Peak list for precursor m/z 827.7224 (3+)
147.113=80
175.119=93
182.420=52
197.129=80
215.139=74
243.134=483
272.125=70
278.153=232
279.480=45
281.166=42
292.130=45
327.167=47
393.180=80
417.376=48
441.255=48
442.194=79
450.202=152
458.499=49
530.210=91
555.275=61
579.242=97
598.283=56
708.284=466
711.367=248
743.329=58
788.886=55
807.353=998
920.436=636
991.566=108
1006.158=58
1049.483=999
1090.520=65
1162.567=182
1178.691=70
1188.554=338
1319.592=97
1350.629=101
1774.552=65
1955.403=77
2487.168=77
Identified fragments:
147.113	y1
215.139	int. IE-CO
243.134	int. IE
272.125	b3
278.153	y2
292.130	int. YQ
327.167	int. PTQ
393.180	y3
442.194	int. DPTQ
450.202	y4
579.242	y5
598.283	b6
708.284	y6
711.367	b7
807.353	y7
920.436	y8
1049.483	y9
1162.567	y10
1188.554	b11
1319.592	b12
1350.629	y12
Potential peptides:
  GVDPTQIEYQGMIEIVEEGDMK (confidence 0.99)
Elemental formula: C106H169N25O39S2
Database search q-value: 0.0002
Organism: Mus musculus
Precursor neutral mass: 2480.145 Da
Residues the ladder does not order: G1-D3, P4-Q6, E8-Q10

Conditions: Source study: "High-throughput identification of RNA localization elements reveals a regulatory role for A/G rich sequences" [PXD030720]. The sample was obtained from Mus musculus. The study identifies RNA sequence elements in mouse 3′ UTRs that direct transcripts to neurites, using a massively parallel reporter assay in neuronal cell lines. Proteins binding the identified localization elements were found by pull-down with desthiobiotinylated RNA probes from lysates of differentiated CAD or N2a cells, followed by LC-MS/MS. Conditions of this sample: material: RNA pull-down eluate from differentiated neuronal cell lysate; extract: desthiobiotinylated RNA affinity purification. Protease for the digest: trypsin. What were the spectra measured on? Q Exactive HF. These are deconvoluted peaks, so an ion of higher charge, the precursor included, can appear at its 1+ m/z.